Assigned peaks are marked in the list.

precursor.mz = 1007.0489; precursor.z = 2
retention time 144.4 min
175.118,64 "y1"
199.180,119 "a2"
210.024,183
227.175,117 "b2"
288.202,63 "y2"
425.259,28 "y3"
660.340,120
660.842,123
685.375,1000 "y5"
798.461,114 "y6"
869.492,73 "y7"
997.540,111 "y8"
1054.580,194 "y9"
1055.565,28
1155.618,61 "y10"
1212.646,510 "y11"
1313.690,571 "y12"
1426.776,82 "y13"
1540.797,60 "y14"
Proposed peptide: LLASSNLTGTGQALPYHLR isolated at M+1 90%
Chemical formula: C89H146N26O27
Intensity explained: 87%
Neutral mass: 2012.083 Da (M+1 peak)
Order taken from the database: A3-S5, P15-Y16

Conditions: The sample was prepared from Pseudomonas putida KT2440. Recorded for this sample: strain: PaW85 (KT2440 isogenic); material: whole cells; genotype: wild type; medium: M9 glucose + casamino acids; time: mid-log phase. Digestion of the proteins employed trypsin. Analysis was carried out on LTQ Orbitrap XL.